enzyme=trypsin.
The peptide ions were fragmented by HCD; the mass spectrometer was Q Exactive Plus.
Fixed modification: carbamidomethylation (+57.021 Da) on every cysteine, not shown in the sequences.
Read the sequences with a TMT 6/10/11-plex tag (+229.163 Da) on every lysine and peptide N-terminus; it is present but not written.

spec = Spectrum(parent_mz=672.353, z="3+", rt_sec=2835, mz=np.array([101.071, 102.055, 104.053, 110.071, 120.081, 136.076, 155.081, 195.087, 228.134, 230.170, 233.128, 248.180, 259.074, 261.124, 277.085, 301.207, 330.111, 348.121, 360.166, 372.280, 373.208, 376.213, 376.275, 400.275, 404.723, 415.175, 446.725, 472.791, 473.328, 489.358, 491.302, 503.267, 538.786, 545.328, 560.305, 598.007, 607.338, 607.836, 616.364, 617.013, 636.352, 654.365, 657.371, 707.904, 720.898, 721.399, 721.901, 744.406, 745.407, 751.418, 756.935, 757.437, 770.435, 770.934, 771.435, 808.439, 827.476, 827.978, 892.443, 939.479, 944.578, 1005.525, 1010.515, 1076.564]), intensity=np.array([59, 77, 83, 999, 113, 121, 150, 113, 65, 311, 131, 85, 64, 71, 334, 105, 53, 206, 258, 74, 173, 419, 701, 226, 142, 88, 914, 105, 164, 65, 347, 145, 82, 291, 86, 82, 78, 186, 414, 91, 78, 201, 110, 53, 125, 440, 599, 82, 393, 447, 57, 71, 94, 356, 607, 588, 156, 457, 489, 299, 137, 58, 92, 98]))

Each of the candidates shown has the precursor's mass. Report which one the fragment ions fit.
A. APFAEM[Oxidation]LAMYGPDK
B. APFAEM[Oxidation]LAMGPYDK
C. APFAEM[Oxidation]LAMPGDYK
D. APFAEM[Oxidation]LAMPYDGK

Candidate B.

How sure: near certain
Fragment matches:
immonium E	102.055
immonium M	104.053
immonium F	120.081
immonium Y	136.076
intact tag	230.170
b1	301.207
int AEM[Oxidation]-H2O	330.111
int AEM[Oxidation]	348.121
y4++	376.213
y1	376.275
y5++	404.723
y2	491.302
b3	545.328
b4	616.364
y3-H2O	636.352
y3	654.365
b5	745.407
y4	751.418
y5	808.439
b6	892.443
y6	939.479
b7	1005.525
y7	1010.515
b8	1076.564